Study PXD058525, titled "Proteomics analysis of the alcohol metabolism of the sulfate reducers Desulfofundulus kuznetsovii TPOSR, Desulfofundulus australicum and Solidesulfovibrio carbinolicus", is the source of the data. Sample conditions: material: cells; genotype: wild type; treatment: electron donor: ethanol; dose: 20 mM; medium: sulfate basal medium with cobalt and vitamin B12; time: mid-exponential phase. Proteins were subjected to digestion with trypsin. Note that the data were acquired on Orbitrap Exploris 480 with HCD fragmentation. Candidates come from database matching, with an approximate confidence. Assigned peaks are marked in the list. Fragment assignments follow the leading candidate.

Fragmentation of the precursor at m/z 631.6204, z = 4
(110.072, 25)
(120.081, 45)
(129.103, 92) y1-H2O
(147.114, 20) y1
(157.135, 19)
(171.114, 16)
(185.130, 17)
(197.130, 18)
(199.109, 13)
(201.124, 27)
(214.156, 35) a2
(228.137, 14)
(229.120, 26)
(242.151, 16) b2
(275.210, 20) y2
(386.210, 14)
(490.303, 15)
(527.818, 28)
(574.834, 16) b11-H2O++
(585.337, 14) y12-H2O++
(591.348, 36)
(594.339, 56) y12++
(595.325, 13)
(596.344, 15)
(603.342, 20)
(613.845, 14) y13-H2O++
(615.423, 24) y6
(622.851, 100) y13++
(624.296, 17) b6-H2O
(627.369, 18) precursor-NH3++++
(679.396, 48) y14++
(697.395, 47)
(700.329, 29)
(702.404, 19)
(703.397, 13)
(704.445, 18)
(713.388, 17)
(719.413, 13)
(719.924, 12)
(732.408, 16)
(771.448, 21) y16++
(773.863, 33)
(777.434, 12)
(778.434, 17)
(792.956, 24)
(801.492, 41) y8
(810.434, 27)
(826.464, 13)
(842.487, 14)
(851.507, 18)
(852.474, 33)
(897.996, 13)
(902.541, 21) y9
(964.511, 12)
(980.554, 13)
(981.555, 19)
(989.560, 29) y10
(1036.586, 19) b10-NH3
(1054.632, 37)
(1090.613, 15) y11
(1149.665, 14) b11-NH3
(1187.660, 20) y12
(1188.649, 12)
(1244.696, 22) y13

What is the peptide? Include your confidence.
QLVEGDKVLAIIGPTSTGEGLAVKK
Conf.: high

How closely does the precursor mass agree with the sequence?
m/z (calc) = 631.6153; error = +8.1 ppm.

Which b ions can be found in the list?
b2.